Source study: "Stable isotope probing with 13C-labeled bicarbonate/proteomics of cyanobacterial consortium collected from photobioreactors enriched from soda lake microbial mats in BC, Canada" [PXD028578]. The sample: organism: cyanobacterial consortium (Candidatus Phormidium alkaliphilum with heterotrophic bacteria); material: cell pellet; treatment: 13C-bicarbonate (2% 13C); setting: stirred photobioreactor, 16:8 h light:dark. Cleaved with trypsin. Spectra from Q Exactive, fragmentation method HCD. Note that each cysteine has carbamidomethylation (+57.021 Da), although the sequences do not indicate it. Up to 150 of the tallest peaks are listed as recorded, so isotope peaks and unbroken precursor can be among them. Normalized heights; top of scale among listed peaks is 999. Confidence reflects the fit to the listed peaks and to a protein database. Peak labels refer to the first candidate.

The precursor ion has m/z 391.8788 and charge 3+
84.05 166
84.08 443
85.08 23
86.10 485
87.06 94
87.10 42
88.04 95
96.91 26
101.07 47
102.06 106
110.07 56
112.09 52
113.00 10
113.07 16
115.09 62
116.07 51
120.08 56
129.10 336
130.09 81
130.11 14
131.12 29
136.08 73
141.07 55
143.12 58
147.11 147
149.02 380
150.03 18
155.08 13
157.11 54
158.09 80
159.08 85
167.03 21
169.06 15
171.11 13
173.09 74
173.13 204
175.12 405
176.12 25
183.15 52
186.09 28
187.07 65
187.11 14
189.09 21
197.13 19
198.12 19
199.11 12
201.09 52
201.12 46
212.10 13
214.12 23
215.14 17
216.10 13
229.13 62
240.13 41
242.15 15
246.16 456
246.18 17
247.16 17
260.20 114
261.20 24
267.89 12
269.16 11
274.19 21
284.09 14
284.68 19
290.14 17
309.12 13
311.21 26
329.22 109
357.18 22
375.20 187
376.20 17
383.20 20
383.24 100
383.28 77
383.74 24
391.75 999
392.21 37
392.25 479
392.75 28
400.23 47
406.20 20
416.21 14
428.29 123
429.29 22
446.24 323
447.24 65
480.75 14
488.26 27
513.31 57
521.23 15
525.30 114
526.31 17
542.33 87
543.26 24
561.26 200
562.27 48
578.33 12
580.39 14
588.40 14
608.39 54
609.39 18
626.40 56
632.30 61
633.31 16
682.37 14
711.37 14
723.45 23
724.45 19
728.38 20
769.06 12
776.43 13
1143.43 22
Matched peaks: 175.12 y1; 246.16 y2; 375.20 y3; 446.24 y4; 561.26 y5; 632.30 y6; 329.22 b3; 428.29 b4; 542.33 b5; 157.11 y1-H2O; 158.09 y1-NH3; 229.13 y2-NH3; 357.18 y3-H2O; 543.26 y5-H2O; 198.12 b2-H2O; 199.11 b2-NH3; 311.21 b3-H2O; 525.30 b5-NH3; 711.37 b7-NH3; 159.08 int AD-CO; 173.09 int AE-CO; 173.13 int SI-CO; 186.09 int NA; 187.07 int AD; 201.09 int AE; 201.12 int SI; 214.12 int VN; 84.05 imm. E-H2O; 84.08 imm. K-NH3; 86.10 imm. L/I; 87.06 imm. N; 88.04 imm. D; 102.06 imm. E; 112.09 imm. R-NH3; 85.08 imm. K-NH3 iso1; 87.10 imm. L/I iso1; 176.12 y1 iso1; 247.16 y2 iso1; 376.20 y3 iso1; 429.29 b4 iso1; 447.24 y4 iso1; 526.31 b5-NH3 iso1; 562.27 y5 iso1; 633.31 y6 iso1
Proposed sequence: KSIVNADAEAR
Confidence: very strong
PTMs: none; Elemental formula: C48H84N16O18; Theoretical neutral mass: 1172.6149 Da; Mass error: -0.3 ppm; Matched intensity: 52%; Cleavages seen: 8 of 10; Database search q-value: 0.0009; Measured neutral mass: 1172.615 Da; Termini: one end was not made by the enzyme